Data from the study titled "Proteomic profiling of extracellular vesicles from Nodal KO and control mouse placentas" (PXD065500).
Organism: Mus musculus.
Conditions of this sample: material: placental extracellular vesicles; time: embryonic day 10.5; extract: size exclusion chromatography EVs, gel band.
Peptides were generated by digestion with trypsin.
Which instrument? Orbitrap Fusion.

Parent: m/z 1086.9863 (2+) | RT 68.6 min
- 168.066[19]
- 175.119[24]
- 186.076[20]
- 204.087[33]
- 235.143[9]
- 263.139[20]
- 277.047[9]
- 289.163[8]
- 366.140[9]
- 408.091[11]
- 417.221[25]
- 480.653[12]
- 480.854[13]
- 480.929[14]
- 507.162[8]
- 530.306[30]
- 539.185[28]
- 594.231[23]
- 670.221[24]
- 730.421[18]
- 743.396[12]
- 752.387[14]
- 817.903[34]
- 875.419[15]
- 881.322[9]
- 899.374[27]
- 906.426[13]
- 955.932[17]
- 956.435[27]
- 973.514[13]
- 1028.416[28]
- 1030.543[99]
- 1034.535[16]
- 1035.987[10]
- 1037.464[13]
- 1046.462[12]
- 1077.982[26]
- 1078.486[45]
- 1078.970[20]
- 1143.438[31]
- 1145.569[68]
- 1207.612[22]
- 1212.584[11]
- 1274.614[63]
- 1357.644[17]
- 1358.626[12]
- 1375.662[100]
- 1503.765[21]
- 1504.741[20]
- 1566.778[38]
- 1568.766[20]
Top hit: VYC[+58.0055]DMKTEN[+0.9840]GGWTVIQNR - 90%
Precursor neutral mass: 2171.958 Da
What each peak is: 175.119 -> y1; 235.143 -> a2; 263.139 -> b2; 277.047 -> internal C[+58.0055]D; 289.163 -> y2; 408.091 -> internal C[+58.0055]DM; 417.221 -> y3; 530.306 -> y4; 539.185 -> b4; 670.221 -> b5; 730.421 -> y6; 752.387 -> y13^2; 817.903 -> y14^2; 875.419 -> y15^2; 899.374 -> b7; 955.932 -> y16^2; 956.435 -> y16^2 iso1; 973.514 -> y8; 1028.416 -> b8; 1030.543 -> y9; 1037.464 -> y17^2; 1077.982 -> precursor-H2O^2; 1078.486 -> precursor-NH3^2; 1078.970 -> precursor-NH3^2 iso1; 1143.438 -> b9; 1145.569 -> y10; 1274.614 -> y11; 1357.644 -> y12-H2O; 1358.626 -> y12-NH3; 1375.662 -> y12; 1503.765 -> y13